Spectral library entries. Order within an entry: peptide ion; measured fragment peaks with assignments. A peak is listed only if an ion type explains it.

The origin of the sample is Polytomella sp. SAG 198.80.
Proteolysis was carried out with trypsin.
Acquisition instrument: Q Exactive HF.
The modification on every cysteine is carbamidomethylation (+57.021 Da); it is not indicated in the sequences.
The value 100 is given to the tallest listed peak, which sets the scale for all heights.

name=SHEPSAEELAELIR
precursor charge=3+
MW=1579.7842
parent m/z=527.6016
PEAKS
175.119 12 <y1>; 225.098 8 <b2>; 314.169 7 <ELA internal>; 354.139 22 <b3>; 401.286 17 <y3>; 520.216 7 <b5-H2O>; 530.327 42 <y4>; 591.250 16 <b6-H2O>;
601.366 100 <y5>; 609.262 18 <b6>; 714.449 38 <y6>; 738.301 34 <b7>; 843.483 20 <y7>; 849.336 13 <b8-H2O>; 867.347 68 <b8>
//
Certainty: 0.99

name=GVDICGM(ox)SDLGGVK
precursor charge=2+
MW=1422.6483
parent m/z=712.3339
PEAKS
129.102 10 <a2>; 147.113 5 <y1>; 157.097 6 <b2>; 272.124 24 <b3>; 360.224 10 <y4>; 473.309 17 <y5>; 511.230 6 <y10-H2O²⁺>; 520.230 8 <y10²⁺>;
588.332 6 <y6>; 657.355 4 <y7-H2O>; 675.371 26 <y7>; 758.401 7 <y8-CH4SO>; 815.427 65 <y9-CH4SO>; 822.400 7 <y8>; 879.422 50 <y9>; 975.455 100 <y10-CH4SO>;
1039.459 97 <y10>
//
Certainty: 0.99

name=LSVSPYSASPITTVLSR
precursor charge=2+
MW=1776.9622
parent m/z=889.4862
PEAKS
175.118 1 <y1>; 201.123 1 <b2>; 233.127 2 <PY-CO internal>; 261.122 1 <PY internal>; 282.181 2 <b3-H2O>; 330.143 2 <SPY-H2O internal>; 348.154 3 <SPY internal>; 506.224 2 <PYSAS internal>;
575.347 1 <y5>; 676.392 3 <y6>; 696.373 4 <y13²⁺>; 886.531 42 <y8>; 973.564 33 <y9>; 1044.602 22 <y10>; 1113.615 2 <y11-H2O>; 1131.632 40 <y11>;
1294.691 19 <y12>; 1391.752 100 <y13>; 1478.769 20 <y14>
//
Certainty: 0.99

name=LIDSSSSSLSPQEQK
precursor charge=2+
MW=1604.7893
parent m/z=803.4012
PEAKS
129.102 5 <y1-H2O>; 130.087 1 <y1-NH3>; 147.113 4 <y1>; 199.181 17 <a2>; 201.124 2 <SL internal>; 203.066 2 <DS internal>; 226.119 3 <PQ internal>; 227.176 5 <b2>;
258.145 2 <y2-NH3>; 275.172 3 <y2>; 342.202 4 <b3>; 355.162 6 <PQE internal>; 386.205 6 <y3-H2O>; 404.215 5 <y3>; 442.192 9 <SPQE internal>; 483.218 6 <PQEQ internal>;
532.263 4 <y4>; 629.328 100 <y5>; 716.357 56 <y6>; 829.431 14 <y7>; 916.467 29 <y8>; 1003.492 36 <y9>; 1090.532 37 <y10>; 1177.560 31 <y11>;
1264.597 23 <y12>; 1379.618 73 <y13>
//
Certainty: 0.99